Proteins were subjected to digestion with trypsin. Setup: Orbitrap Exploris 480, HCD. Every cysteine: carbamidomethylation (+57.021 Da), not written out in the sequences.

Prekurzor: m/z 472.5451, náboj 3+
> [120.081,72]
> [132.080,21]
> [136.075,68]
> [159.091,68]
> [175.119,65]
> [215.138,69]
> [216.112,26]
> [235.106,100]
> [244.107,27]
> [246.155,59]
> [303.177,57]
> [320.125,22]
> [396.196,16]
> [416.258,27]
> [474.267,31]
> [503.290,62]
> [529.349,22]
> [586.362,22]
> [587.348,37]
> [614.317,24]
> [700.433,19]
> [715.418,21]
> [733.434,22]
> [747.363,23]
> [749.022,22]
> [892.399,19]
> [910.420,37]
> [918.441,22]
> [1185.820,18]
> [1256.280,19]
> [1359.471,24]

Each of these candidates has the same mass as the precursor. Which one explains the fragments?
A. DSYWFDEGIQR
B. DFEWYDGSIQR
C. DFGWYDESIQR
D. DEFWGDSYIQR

Choose C, DFGWYDESIQR. Tally of matched b and y ions: 3 for A, 4 for B, 7 for C and 3 for D.

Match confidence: 99%
Assignments: 120.081 Imm-F, 136.075 Imm-Y, 159.091 Imm-W, 175.119 y1, 216.112 internal-GW-CO, 235.106 a2, 244.107 internal-GW, 303.177 y2, 320.125 b3, 416.258 y3, 503.290 y4, 614.317 y5-H2O, 747.363 y6, 892.399 y7-H2O, 910.420 y7